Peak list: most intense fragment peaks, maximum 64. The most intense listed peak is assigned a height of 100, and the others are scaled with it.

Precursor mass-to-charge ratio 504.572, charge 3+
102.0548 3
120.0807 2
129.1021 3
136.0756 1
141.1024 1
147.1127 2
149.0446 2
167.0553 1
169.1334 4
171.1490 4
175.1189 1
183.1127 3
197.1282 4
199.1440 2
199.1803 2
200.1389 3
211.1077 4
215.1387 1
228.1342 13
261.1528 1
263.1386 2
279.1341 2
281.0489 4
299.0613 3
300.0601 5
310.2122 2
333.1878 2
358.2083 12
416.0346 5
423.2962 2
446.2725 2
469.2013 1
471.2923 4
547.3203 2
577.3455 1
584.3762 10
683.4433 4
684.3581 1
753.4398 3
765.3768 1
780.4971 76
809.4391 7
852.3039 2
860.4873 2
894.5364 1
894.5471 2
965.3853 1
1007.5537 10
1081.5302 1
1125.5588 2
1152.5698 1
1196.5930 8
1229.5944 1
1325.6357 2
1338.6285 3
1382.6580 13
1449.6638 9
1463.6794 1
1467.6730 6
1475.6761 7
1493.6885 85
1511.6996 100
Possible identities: no confident match
Measured neutral mass: 1510.694 Da

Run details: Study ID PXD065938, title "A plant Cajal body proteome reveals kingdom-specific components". Derived from Nicotiana benthamiana. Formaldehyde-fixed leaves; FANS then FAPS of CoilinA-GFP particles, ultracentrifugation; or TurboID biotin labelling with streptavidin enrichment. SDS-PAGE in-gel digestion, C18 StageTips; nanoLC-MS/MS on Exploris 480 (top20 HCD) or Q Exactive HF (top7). Experimental condition: material: leaf nuclear fractions and isolated Cajal bodies; extract: fluorescence-activated sorted nuclei and particles, crosslink reversed; method: label-free, Orbitrap Exploris 480, top20 HCD; pooled peak list. The proteins underwent trypsin digestion. Peaks come from MaxQuant's processed lists, in which most multiply charged fragments are given as 1+.